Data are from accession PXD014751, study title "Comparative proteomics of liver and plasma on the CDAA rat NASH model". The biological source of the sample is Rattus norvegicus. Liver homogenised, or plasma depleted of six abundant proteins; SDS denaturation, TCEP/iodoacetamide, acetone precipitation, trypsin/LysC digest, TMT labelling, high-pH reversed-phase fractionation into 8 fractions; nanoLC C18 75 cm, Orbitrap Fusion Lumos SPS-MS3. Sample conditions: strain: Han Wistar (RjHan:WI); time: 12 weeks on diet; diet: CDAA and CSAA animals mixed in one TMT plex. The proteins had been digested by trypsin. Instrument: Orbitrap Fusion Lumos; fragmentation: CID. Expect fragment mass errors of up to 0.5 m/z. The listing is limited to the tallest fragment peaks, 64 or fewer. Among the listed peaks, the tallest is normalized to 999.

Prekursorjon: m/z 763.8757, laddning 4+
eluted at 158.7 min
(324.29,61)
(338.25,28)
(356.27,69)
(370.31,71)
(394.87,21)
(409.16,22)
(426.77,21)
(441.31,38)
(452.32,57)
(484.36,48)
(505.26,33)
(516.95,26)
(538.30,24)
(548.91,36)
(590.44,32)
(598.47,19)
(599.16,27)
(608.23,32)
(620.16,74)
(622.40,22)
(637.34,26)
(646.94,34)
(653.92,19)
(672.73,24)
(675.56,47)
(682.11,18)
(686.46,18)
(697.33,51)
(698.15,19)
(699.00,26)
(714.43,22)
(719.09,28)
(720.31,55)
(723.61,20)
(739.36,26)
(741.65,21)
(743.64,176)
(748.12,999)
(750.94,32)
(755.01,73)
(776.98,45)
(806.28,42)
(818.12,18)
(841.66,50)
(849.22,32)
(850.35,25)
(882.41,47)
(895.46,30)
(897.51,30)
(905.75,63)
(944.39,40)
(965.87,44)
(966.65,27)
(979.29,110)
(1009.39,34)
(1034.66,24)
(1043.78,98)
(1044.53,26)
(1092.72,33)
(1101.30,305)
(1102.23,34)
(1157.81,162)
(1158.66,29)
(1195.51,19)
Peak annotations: y2 338.25, y3 409.16, y4 538.30, y5 637.34, y7 895.46, y8 1009.39, y9 1195.51, y10 2+ 776.98, y11 2+ 841.66, y13 2+ 979.29, y14 2+ 1043.78, y15 2+ 1101.30, y16 2+ 1157.81, b4 739.36, b10 2+ 750.94
Possible peptides:
1) [TMT6plex]-M[Oxidation]QPHLDEFQEK[TMT6plex]WNEEVEAYR	confident, 99%
Modifications: a TMT 6/10/11-plex tag on the N-terminus, oxidation on M1 and a TMT 6/10/11-plex tag on K11
Mass error: -2.1 ppm
Explained intensity: 26%
Backbone bonds with an ion: 13 of 19
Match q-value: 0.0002
Source protein: Apolipoprotein A-I (Apoa1, P04639)
Protein positions: 120-139
Protein's organism: Rattus norvegicus
Residues whose order the peaks leave open: M1-H4, F8-Q9, Y19-R20